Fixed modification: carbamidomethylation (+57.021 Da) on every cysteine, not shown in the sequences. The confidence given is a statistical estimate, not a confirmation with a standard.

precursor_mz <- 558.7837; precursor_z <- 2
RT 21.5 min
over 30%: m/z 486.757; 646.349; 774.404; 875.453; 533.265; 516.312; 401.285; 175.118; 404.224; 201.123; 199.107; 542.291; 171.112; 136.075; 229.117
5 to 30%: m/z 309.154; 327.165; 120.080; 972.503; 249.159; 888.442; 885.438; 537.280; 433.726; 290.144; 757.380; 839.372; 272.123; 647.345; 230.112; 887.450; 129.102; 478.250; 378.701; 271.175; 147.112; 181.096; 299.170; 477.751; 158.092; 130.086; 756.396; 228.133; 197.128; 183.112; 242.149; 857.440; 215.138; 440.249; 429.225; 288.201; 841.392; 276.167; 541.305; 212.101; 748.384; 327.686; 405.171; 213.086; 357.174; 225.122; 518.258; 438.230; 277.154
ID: (+43.01)-TPTQLEGATR
Conf.: very high
Elemental formula: C45H77N15O18
Precursor error: -3.8 ppm
Backbone bonds with an ion: 8 of 9
Source protein: Metastasis-associated protein MTA2 (MTA2, O94776)
Location: 406-415
Taxon: Homo sapiens
Neutral mass: 1115.553 Da
Peak assignments:
- y1-NH3, 158.092
- internal-PT-CO, 171.112
- y1, 175.118
- internal-PT-H2O, 181.096
- internal-PT, 199.107
- internal-TQ-H2O, 212.101
- internal-TQ, 230.112
- internal-QL, 242.149
- y2, 276.167
- internal-PTQ-H2O, 309.154
- internal-PTQ, 327.165
- y7-H2O^2+, 378.701
- y4, 404.224
- y8-H2O^2+, 429.225
- y8^2+, 438.230
- internal-PTQL, 440.249
- y9-H2O^2+, 477.751
- y9^2+, 486.757
- y5, 533.265
- y6, 646.349
- y7-H2O, 756.396
- y7-NH3, 757.380
- y7, 774.404
- b8, 841.392
- y8-H2O, 857.440
- y8, 875.453
- y9, 972.503

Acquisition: The material is from Homo sapiens. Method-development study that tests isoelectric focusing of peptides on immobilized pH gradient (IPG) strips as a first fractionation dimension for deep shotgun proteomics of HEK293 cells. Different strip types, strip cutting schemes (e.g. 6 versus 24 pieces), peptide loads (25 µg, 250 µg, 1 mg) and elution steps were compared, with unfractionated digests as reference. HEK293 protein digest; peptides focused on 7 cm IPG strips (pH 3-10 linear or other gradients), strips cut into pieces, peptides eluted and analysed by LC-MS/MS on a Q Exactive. Conditions of this sample: run type: fraction series; strain: HEK293; material: cells; dose: 1 mg peptide; fraction: 01. The digesting enzyme was trypsin. These are HCD spectra.